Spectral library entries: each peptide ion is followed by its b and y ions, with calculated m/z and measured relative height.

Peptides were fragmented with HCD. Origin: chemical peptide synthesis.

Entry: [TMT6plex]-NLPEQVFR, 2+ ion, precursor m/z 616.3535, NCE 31
175.12	63	y1+
322.19	9	y2+
344.21	63	b1+
421.26	5	y3+
457.30	94	b2+
549.31	50	y4+
554.35	2	b3+
678.36	3	y5+
683.39	60	b4+
775.41	100	y6+
811.45	62	b5+
888.49	36	y7+
910.52	56	b6+
1057.59	34	b7+

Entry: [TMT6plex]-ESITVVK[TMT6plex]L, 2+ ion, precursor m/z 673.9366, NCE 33
359.21	50	b1+
446.24	25	b2+
489.36	45	y2+
559.33	66	b3+
588.43	42	y3+
608.39	100	b7++
660.38	44	b4+
687.50	22	y4+
759.45	37	b5+
788.54	37	y5+
858.51	42	b6+
901.63	11	y6+
988.66	43	y7+

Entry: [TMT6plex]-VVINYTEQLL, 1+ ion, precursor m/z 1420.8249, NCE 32
329.24	58	b1+
428.31	87	b2+
541.39	71	b3+
655.43	100	b4+
818.50	80	b5+
919.55	52	b6+
1048.59	74	b7+
1176.65	99	b8+
1289.73	42	b9+

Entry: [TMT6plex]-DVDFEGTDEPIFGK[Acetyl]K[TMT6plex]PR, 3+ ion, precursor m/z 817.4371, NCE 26
175.12	2	y1+
272.17	14	y2+
315.22	3	y3++
345.20	17	b1+
400.27	3	y4++
428.78	8	y5++
444.27	11	b2+
502.32	12	y6++
559.29	47	b3+
607.38	96	y8++
629.43	4	y3+
671.91	100	y9++
706.36	10	b4+
729.42	4	y10++
779.94	3	y11++
799.54	1	y4+
808.45	19	y12++
835.40	18	b5+
856.56	11	y5+
872.98	3	y13++
892.42	5	b6+
946.51	21	y14++
993.47	3	b7+
1003.62	9	y6+
1004.02	3	y15++
1053.56	5	y16++
1090.07	5	b15++
1108.50	28	b8+
1116.71	2	y7+
1138.60	2	b16++
1213.76	8	y8+
1237.54	16	b9+

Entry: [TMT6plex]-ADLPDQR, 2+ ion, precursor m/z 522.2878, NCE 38
175.12	10	y1+
301.21	5	b1+
303.18	100	y2+
416.23	41	b2+
515.26	3	y4+
529.32	23	b3+
626.37	2	b4+
628.34	14	y5+
741.40	42	b5+
743.37	2	y6+
869.46	2	b6+

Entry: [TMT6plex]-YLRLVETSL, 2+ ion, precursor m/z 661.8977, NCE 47
132.10	43	y1+
219.13	46	y2+
320.18	2	y3+
388.26	13	b4++
393.23	100	b1+
437.79	9	b5++
502.31	17	b6++
506.32	65	b2+
552.83	4	b7++
596.35	4	b8++
662.42	15	b3+
775.50	4	b4+
817.48	11	y7+
930.56	7	y8+
1003.61	2	b6+

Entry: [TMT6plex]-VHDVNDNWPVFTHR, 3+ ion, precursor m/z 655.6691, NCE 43
175.12	52	y1+
233.65	47	b2++
291.17	100	b3++
312.18	14	y2+
329.24	52	b1+
340.70	16	b4++
378.71	2	y6++
397.72	20	b5++
413.23	14	y3+
455.24	30	b6++
466.30	35	b2+
512.26	5	b7++
560.29	35	y4+
581.32	96	b3+
605.30	1	b8++
659.36	23	y5+
680.39	15	b4+
756.42	80	y6+
794.44	7	b5+
909.46	15	b6+
942.49	4	y7+
1023.51	11	b7+
1056.54	2	y8+

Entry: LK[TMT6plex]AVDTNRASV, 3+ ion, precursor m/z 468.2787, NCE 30
118.09	4	y1+
205.12	3	y2+
236.18	5	b2++
271.70	10	b3++
378.74	2	b5++
471.35	60	b2+
542.39	76	b3+
546.30	7	y5+
564.34	3	b8++
599.86	2	b9++
641.45	2	b4+
643.37	8	b10++
645.37	13	y10++
647.35	30	y6+
756.48	3	b5+
762.37	100	y7+
861.44	10	y8+
932.48	9	y9+

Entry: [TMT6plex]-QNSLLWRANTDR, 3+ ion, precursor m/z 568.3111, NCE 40
175.12	100	y1+
290.15	5	y2+
358.23	17	b1+
366.69	2	y6++
391.19	4	y3+
459.73	3	y7++
472.27	28	b2+
505.24	8	y4+
516.27	2	y8++
559.30	56	b3+
564.33	6	b7++
572.81	3	y9++
576.27	34	y5+
599.85	1	b8++
616.33	4	y10++
656.87	6	b9++
672.39	50	b4+
707.39	3	b10++
764.91	26	b11++
785.47	28	b5+

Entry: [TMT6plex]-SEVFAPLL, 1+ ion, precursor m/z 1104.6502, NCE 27
317.20	2	b1+
342.24	4	y3+
413.28	1	y4+
446.24	10	b2+
545.31	21	b3+
692.38	39	b4+
763.42	100	b5+
860.47	3	b6+
973.56	10	b7+

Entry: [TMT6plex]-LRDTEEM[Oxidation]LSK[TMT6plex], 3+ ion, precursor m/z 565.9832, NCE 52
250.18	21	b2++
307.69	51	b3++
343.25	45	b1+
358.22	8	b4++
376.28	72	y1+
422.74	40	b5++
463.31	100	y2+
487.26	38	b6++
499.36	11	b2+
576.39	24	y3+
614.38	12	b3+
715.43	3	b4+
844.47	13	b5+
973.52	16	b6+

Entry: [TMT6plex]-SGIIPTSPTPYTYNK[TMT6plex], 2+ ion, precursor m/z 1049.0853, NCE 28
317.20	3	b1+
374.22	5	b2+
376.28	9	y1+
487.31	47	b3+
490.32	5	y2+
600.39	100	b4+
653.38	7	y3+
697.44	2	b5+
749.39	5	y11++
754.43	5	y4+
798.49	7	b6+
805.93	3	y12++
885.52	10	b7+
1014.55	15	y6+
1083.62	5	b9+
1212.65	11	y8+
1299.68	6	y9+
1400.73	2	y10+
1497.78	44	y11+
1610.86	4	y12+

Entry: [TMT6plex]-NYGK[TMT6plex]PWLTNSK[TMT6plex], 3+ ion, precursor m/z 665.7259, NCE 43
344.21	100	b1+
376.28	90	y1+
461.28	65	b4++
463.31	55	y2+
507.28	35	b2+
509.81	7	b5++
564.30	59	b3+
577.35	53	y3+
602.85	36	b6++
659.39	16	b7++
678.40	95	y4+
791.48	40	y5+
921.56	18	b4+
977.56	14	y6+
1074.61	54	y7+